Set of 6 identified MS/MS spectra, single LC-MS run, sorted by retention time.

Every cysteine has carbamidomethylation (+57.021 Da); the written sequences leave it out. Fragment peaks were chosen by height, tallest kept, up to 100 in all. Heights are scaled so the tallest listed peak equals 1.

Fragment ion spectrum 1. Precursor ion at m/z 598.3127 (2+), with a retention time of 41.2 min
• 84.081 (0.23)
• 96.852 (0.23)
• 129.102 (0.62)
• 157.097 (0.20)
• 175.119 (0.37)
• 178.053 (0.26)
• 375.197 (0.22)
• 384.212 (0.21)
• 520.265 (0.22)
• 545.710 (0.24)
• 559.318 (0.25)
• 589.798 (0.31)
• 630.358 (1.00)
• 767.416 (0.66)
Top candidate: GVGNTHAALAER (0.99)
Explained intensity: 81% | Species: Pseudomonas aeruginosa
Explained peaks: y1 (175.119) | y3 (375.197) | y5 (559.318) | y6 (630.358) | y7 (767.416) | y7++ (384.212) | y10++ (520.265) | b2 (157.097) | a2 (129.102) | prec-NH3++ (589.798)

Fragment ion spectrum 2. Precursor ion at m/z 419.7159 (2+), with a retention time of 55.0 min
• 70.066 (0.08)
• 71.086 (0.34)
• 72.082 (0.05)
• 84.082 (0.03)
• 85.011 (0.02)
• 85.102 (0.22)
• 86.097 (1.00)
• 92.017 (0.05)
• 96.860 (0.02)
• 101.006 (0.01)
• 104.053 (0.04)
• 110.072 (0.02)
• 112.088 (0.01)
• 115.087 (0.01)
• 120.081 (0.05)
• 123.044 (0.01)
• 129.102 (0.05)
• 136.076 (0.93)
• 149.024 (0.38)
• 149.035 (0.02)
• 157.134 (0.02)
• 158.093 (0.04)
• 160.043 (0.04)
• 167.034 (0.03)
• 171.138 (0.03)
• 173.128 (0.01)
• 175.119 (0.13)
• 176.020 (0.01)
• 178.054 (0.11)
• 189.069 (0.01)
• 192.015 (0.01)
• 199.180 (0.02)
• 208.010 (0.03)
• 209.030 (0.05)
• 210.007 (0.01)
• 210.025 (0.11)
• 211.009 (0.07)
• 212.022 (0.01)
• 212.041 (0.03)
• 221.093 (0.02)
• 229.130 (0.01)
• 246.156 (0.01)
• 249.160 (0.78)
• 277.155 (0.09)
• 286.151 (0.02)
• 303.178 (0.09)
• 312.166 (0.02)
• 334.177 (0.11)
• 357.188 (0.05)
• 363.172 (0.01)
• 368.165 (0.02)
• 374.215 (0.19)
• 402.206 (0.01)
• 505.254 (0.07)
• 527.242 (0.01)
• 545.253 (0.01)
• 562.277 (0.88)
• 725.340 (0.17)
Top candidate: LYGMAGAR (0.99)
Explained intensity: 70% | Species: Pseudomonas aeruginosa
Explained peaks: y1 (175.119) | y2 (246.156) | y3 (303.178) | y4 (374.215) | y5 (505.254) | y6 (562.277) | y7 (725.340) | y7++ (363.172) | b2 (277.155) | b3 (334.177) | y1-NH3 (158.093) | y2-NH3 (229.130) | y3-NH3 (286.151) | y4-NH3 (357.188) | y6-NH3 (545.253) | a2 (249.160) | int. GM (189.069) | int. YG (221.093) | imm(L/I) (86.097) | imm(M) (104.053) | imm(R-NH3) (112.088) | imm(Y) (136.076)

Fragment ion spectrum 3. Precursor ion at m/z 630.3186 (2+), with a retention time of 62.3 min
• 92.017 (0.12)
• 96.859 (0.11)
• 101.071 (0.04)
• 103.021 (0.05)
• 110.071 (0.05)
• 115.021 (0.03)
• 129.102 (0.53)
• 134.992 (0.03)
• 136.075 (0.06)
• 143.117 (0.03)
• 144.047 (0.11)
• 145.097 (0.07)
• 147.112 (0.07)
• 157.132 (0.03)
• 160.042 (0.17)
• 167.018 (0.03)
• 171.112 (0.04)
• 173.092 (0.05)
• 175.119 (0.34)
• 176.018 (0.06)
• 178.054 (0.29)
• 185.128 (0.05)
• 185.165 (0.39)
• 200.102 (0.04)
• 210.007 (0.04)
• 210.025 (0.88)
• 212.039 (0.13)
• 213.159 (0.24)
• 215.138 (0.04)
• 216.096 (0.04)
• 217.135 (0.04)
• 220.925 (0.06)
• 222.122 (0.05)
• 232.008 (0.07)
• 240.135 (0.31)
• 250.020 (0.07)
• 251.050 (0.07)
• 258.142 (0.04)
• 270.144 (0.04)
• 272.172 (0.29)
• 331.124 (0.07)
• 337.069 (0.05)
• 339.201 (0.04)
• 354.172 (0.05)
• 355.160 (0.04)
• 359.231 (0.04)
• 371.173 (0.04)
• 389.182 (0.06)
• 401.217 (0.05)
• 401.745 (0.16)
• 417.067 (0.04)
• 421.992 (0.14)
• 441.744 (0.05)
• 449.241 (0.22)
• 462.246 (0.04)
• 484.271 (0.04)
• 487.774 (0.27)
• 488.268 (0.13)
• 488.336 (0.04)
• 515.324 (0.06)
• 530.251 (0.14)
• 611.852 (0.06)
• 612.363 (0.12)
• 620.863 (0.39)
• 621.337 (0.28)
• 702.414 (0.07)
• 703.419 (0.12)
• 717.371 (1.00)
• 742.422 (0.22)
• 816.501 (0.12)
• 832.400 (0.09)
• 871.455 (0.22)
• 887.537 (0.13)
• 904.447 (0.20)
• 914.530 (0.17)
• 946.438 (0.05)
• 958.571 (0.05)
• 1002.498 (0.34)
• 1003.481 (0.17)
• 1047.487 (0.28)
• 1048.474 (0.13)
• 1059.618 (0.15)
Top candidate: EKMEIVEEPR (0.99)
Explained intensity: 18% | Species: Pseudomonas aeruginosa
Explained peaks: y1 (175.119) | y2 (272.172) | y3 (401.217) | y4 (530.251) | y6 (742.422) | y7 (871.455) | y8 (1002.498) | b2 (258.142) | b3 (389.182) | b2-H2O (240.135) | b3-H2O (371.173)
Another precursor seems to contribute: VLTNDPGTGVMR [z=2] - b2 (213.159) | y4 (462.246) | y7 (717.371) | y8 (832.400) | y9 (946.438) | y10 (1047.487)

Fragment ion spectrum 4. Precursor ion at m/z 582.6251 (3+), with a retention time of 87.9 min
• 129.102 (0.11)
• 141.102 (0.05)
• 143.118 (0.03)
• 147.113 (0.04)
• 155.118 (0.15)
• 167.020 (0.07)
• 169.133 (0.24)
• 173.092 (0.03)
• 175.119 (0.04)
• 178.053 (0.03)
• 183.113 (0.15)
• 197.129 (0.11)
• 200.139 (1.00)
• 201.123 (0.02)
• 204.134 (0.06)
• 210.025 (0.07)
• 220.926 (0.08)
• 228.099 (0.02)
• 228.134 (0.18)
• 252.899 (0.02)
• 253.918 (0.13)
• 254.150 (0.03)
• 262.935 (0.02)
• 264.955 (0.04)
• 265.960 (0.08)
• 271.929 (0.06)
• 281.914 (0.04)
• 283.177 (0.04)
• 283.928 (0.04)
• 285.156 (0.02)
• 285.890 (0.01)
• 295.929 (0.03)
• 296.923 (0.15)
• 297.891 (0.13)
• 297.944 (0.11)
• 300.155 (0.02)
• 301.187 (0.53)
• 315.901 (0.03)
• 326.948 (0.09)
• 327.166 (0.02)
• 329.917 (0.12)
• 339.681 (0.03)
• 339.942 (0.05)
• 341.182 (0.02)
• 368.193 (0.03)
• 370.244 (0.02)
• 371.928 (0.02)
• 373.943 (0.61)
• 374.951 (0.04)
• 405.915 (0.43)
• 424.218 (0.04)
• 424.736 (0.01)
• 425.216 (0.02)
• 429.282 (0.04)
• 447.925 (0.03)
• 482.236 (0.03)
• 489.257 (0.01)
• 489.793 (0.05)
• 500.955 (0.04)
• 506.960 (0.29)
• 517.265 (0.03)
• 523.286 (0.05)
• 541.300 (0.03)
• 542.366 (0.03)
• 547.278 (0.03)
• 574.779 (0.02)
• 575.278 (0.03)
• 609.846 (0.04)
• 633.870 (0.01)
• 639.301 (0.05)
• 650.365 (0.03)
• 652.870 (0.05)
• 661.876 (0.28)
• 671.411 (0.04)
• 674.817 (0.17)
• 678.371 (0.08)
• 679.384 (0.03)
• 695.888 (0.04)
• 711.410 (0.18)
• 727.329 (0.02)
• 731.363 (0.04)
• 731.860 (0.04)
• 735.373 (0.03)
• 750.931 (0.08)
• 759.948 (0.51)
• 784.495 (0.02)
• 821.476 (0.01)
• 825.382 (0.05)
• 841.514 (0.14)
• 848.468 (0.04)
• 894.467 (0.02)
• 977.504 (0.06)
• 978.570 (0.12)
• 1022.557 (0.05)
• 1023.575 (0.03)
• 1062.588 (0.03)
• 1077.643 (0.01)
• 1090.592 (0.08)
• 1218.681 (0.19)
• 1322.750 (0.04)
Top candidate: GGLGLAEDRAEASIACR (0.90)
Explained intensity: 18% | Species: Pseudomonas aeruginosa
Explained peaks: y1 (175.119) | y9++ (517.265) | y10++ (574.779) | y11++ (639.301) | y12++ (674.817) | y13++ (731.363) | b3 (228.134) | b4 (285.156) | a3 (200.139) | y10++ M+1 (575.278) | y13++ M+1 (731.860)
Another precursor seems to contribute: NIPVGSTVHGIELKPGK [z=3] - y1 (147.113) | y2 (204.134) | y3 (301.187) | y4 (429.282) | y5 (542.366) | y6 (671.411) | y7 (784.495) | y8 (841.514) | y9 (978.570) | y10 (1077.643) | y13 (1322.750)

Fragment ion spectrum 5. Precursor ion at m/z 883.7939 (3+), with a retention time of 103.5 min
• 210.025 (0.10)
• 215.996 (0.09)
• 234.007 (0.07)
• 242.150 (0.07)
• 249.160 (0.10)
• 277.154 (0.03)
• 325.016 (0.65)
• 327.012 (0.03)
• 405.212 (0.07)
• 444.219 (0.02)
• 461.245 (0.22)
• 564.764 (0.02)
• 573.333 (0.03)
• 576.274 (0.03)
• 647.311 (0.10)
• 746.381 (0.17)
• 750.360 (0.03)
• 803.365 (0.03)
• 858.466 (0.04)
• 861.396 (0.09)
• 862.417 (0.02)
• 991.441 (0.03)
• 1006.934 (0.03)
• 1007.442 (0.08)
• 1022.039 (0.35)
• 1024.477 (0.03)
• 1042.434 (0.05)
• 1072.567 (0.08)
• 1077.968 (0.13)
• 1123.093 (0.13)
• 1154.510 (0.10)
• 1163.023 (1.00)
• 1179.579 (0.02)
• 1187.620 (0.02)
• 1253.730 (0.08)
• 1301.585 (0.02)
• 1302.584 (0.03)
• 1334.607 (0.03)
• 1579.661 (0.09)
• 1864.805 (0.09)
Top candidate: IYQTTPTEVTQITRDDTIAGQLGK (0.90)
Explained intensity: 19% | Species: Pseudomonas aeruginosa
Explained peaks: y6 (573.333) | y16++ (858.466) | y19++ (1022.039) | y20++ (1072.567) | y21++ (1123.093) | b2 (277.154) | b3 (405.212) | a2 (249.160)

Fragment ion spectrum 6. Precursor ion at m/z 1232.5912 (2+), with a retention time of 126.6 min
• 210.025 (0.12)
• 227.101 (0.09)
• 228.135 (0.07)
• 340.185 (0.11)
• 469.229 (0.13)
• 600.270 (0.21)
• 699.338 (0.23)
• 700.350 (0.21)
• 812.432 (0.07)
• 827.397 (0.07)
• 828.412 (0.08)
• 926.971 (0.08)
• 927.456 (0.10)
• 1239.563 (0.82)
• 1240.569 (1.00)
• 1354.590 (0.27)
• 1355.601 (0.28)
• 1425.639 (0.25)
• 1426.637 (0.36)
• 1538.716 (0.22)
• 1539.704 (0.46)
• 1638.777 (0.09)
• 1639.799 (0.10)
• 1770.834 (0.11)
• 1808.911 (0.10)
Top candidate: VQPELEMVLADPEGSIMAEYSR (0.90)
Explained intensity: 71% | Species: Pseudomonas aeruginosa
Explained peaks: y11 (1239.563) | y12 (1354.590) | y13 (1425.639) | y14 (1538.716) | b2 (228.135) | b7 (827.397) | int. PEL (340.185) | int. PELE (469.229) | int. PELEM (600.270) | int. PELEMV (699.338) | y11 M+1 (1240.569) | y12 M+1 (1355.601) | y13 M+1 (1426.637)

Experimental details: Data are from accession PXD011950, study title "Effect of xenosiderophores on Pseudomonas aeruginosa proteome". The sample derives from Pseudomonas aeruginosa PAO1. Sample details: strain: PAO1; material: cell lysate; medium: iron-starvation medium. Digested with trypsin. Recorded on Q Exactive.